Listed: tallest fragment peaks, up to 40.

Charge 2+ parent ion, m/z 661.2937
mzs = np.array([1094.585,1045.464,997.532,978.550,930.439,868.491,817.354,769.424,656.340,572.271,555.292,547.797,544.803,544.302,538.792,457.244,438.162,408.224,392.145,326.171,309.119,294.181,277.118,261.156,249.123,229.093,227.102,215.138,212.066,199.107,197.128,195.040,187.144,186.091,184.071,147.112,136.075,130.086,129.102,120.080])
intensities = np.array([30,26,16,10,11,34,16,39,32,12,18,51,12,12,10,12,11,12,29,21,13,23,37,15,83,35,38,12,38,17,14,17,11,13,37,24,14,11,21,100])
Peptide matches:
  FEDLNMDYFK [99%]
Modified residues: none | Calculated mass: 1320.5696 Da | Precursor error: +2.4 ppm | Observed mass: 1320.573 Da
Fragment ions:
mz,ion
120.080,immonium F
129.102,y1-18
130.086,y1-17
136.075,immonium Y
147.112,y1
249.123,a2
277.118,b2
294.181,y2
392.145,b3
457.244,y3
572.271,y4
817.354,y6
930.439,y7
1045.464,y8

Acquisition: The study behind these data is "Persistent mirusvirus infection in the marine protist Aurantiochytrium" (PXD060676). Experimental condition: organism: Aurantiochytrium limacinum; strain: ATCC MYA-1381. Digestion protease: trypsin. Instrument = Orbitrap Fusion Lumos; fragmentation = HCD.